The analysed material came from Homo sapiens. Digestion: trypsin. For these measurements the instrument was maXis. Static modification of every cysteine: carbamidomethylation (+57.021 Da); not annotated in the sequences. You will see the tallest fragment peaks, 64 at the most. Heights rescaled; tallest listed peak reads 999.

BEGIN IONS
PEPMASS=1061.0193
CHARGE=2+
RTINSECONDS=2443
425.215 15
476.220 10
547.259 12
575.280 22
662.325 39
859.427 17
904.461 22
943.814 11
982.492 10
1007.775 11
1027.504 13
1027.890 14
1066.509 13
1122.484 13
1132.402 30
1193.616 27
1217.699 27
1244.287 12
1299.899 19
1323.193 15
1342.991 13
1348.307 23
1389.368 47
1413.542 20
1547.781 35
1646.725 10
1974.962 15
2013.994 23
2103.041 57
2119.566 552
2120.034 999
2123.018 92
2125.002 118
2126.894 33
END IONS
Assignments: 425.215 -> y_3, 859.427 -> y_7, 476.220 -> b_5, 575.280 -> b_6, 662.325 -> b_7, 904.461 -> b_9
What it could be:
1. MGSSLVSIESAAESSFLSYR (90%)
Molecular formula: C91H145N23O33S
Monoisotopic mass: 2120.0096 Da
Precursor mass error: +6.8 ppm
Explained intensity: 5%
Source protein: Macrophage mannose receptor 1 (MRC1, P22897)
Taxon: Homo sapiens
Measured neutral mass: 2120.024 Da